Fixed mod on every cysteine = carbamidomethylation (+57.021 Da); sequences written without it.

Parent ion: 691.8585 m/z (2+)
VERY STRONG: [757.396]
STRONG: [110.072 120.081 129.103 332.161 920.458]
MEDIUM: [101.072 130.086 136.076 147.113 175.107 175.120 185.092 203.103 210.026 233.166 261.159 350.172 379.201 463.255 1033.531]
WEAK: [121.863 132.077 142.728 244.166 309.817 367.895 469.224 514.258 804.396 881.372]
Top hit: TTFIYPNSNAVR - fairly high
Precursor error: +2.5 ppm
Bonds covered: 5 of 11
Order taken from the database: P6-V11
Explained peaks: 120.081 (immonium F), 136.076 (immonium Y), 175.107 (a2), 175.120 (y1), 185.092 (b2-H2O), 203.103 (b2), 233.166 (FI-CO internal), 261.159 (FI internal), 332.161 (b3-H2O), 350.172 (b3), 379.201 (y7(2+)), 463.255 (b4), 757.396 (y7), 920.458 (y8)

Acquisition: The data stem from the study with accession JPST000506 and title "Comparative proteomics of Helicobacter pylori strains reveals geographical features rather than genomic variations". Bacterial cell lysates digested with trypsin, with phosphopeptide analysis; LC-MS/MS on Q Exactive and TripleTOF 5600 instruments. Experimental condition: organism: Helicobacter pylori. The proteins had been digested by trypsin.